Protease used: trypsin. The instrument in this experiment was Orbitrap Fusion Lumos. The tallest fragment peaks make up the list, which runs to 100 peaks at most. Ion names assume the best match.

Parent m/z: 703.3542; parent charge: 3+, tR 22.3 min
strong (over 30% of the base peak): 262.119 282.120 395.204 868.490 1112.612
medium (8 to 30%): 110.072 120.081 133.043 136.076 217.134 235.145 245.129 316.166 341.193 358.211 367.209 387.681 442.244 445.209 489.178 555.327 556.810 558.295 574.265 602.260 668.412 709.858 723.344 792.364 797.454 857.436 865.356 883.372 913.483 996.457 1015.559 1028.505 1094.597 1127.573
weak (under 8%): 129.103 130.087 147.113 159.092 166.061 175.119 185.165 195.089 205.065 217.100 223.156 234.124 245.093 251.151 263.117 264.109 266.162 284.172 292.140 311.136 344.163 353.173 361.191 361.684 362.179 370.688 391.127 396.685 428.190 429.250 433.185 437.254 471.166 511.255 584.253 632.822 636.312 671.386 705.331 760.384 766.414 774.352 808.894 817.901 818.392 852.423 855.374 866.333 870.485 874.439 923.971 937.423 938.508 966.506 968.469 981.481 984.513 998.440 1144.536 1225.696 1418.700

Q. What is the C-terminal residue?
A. K (lysine).

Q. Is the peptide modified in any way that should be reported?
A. Yes, the peptide carries carbamidomethylation on C9.

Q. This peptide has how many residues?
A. Length: 20 residues.

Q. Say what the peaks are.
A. imm. H 110.072, imm. F 120.081, y1-H2O 129.103, y1-NH3 130.087, imm. C(cam) 133.043, y1 147.113, internal-GH 195.089, internal-PF-CO 217.134, internal-HI-CO 223.156, internal-PF 245.129, internal-HI 251.151, b3-H2O 264.109, y2-H2O 266.162, b3 282.120, y2 284.172, internal-PFA 316.166, y3 341.193, b8-H2O++ 353.173, internal-LPF 358.211, b8++ 362.179, a4 367.209, b4 395.204, internal-LPFA 429.250, b9-H2O++ 433.185, y4 442.244, internal-PFAE 445.209, internal-PGSSC(+57.02) 489.178, y5 555.327, y10++ 556.810, internal-PFAEL 558.295, internal-PGSSC(+57.02)L 602.260, b7 636.312, y6 668.412, b8-H2O 705.331, b8 723.344, y7 797.454, a9 855.374, y16++ 857.436, b9-H2O 865.356, y8 868.490, b9 883.372, a10 968.469, b19++ 981.481, b10 996.457, y9 1015.559, y10-H2O 1094.597, y10 1112.612, y11 1225.696

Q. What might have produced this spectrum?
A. SGHIPGSSC(+57.02)LPFAELITGHK (confidence 0.90)

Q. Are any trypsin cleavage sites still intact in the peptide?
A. Count: 0.

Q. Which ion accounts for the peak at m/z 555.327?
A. The peak at m/z 555.327 belongs to y5, i.e. the last 5 residues (ITGHK), charge 1+.

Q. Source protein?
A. Thiosulfate sulfurtransferase SseA, putative (VC_A0620, Q9KLX1), residues 191 to 210.

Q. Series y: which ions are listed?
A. y1, y2, y3, y4, y5, y6, y7, y8, y9, y10, y11 and y16.